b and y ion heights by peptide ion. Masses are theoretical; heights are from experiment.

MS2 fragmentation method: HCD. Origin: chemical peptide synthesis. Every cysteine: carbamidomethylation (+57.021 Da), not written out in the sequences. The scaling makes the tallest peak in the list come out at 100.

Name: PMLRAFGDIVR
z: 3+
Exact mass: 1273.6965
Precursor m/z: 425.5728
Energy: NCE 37
175.1190 ... 80 y1
229.1005 ... 5 b2
249.6465 ... 4 b4++
274.1874 ... 12 y2
285.1650 ... 1 b5++
387.2714 ... 61 y3
444.7234 ... 1 b8++
467.2669 ... 10 y8++
498.2857 ... 2 b4
502.2984 ... 6 y4
523.8089 ... 48 y9++
559.3198 ... 27 y5
569.3228 ... 1 b5
589.3292 ... 100 y10++
706.3882 ... 22 y6
773.4127 ... 7 b7
777.4254 ... 38 y7
888.4396 ... 9 b8

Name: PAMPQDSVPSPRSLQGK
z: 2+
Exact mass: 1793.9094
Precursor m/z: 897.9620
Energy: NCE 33
147.1128 ... 3 y1
169.0972 ... 39 b2
204.1343 ... 2 y2
300.1376 ... 14 b3
532.3090 ... 2 y5
640.2759 ... 11 b6
748.3968 ... 58 y14++
785.4628 ... 7 y7
796.3985 ... 2 b15++
813.9171 ... 19 y15++
826.3763 ... 2 b8
872.4948 ... 4 y8
969.5476 ... 100 y9
1068.6160 ... 8 y10
1155.6481 ... 20 y11
1270.6750 ... 14 y12
1398.7335 ... 3 y13
1495.7864 ... 30 y14

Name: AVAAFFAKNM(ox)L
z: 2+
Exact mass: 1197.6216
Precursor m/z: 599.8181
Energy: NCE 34
132.1019 ... 2 y1
171.1128 ... 100 b2
242.1499 ... 97 b3
279.1373 ... 6 y2
313.1870 ... 23 b4
393.1802 ... 16 y3
443.7282 ... 3 y7++
460.2554 ... 5 b5
521.2752 ... 31 y4
534.2708 ... 1 b10++
592.3123 ... 42 y5
607.3239 ... 2 b6
678.3610 ... 1 b7
739.3807 ... 39 y6
806.4559 ... 2 b8
886.4492 ... 22 y7
920.4988 ... 3 b9
957.4863 ... 10 y8
1028.5233 ... 12 y9
1067.5343 ... 1 b10

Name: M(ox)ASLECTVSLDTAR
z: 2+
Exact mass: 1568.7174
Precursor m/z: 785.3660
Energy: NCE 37
175.1190 ... 31 y1
219.0798 ... 100 b2
246.1561 ... 8 y2
306.1118 ... 28 b3
347.2037 ... 71 y3
419.1959 ... 3 b4
462.2307 ... 20 y4
548.2385 ... 3 b5
575.3148 ... 12 y5
662.3468 ... 57 y6
761.4152 ... 33 y7
862.4629 ... 48 y8
1022.4935 ... 74 y9
1151.5361 ... 61 y10
1264.6201 ... 36 y11
1351.6522 ... 28 y12

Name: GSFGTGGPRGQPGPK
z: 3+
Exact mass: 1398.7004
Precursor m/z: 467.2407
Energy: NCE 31
145.0608 ... 8 b2
147.1128 ... 4 y1
244.1656 ... 10 y2
398.2398 ... 10 y4
447.2512 ... 1 y9++
475.7620 ... 12 y10++
526.2858 ... 20 y11++
554.7965 ... 100 y12++
628.3307 ... 49 y13++
950.5167 ... 1 y10

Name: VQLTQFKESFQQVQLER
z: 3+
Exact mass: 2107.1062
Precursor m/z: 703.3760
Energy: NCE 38
175.1190 ... 47 y1
228.1343 ... 100 b2
304.1616 ... 13 y2
341.2183 ... 10 b3
417.2456 ... 20 y3
442.2660 ... 3 b4
545.3042 ... 41 y4
570.3246 ... 1 b5
644.3726 ... 42 y5
696.3675 ... 7 y11++
717.3930 ... 1 b6
769.9017 ... 2 y12++
772.4312 ... 36 y6
782.4119 ... 1 b13++
884.4548 ... 7 y14++
900.4897 ... 26 y7
974.5306 ... 1 b8
1047.5582 ... 17 y8
1134.5902 ... 40 y9
1208.6310 ... 1 b10
1263.6328 ... 39 y10
1391.7278 ... 16 y11
1538.7961 ... 10 y12
1666.8547 ... 1 y13

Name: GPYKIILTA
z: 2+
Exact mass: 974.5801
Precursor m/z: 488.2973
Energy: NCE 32
155.0815 ... 24 b2
191.1026 ... 100 y2
304.1867 ... 2 y3
318.1448 ... 14 b3
336.7076 ... 6 b6++
443.7735 ... 4 b8++
446.2398 ... 22 b4
459.7866 ... 5 y8++
559.3239 ... 40 b5
658.4498 ... 5 y6
672.4079 ... 79 b6
785.4920 ... 67 b7
821.5131 ... 8 y7
886.5397 ... 8 b8

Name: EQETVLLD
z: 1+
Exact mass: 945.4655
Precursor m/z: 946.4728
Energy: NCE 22
488.1987 ... 13 b4
560.3290 ... 9 y5
587.2672 ... 52 b5
700.3512 ... 87 b6
813.4352 ... 100 b7

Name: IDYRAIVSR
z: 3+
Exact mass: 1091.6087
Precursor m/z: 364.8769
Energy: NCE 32
175.1190 ... 13 y1
229.1183 ... 1 b2
262.1510 ... 5 y2
274.6450 ... 1 b4++
310.1635 ... 1 b5++
351.2245 ... 4 y6++
361.2194 ... 9 y3
416.2398 ... 1 b7++
432.7561 ... 100 y7++
459.7558 ... 2 b8++
474.3035 ... 6 y4
490.2696 ... 46 y8++
545.3406 ... 19 y5
548.2827 ... 1 b4
619.3198 ... 5 b5
732.4039 ... 1 b6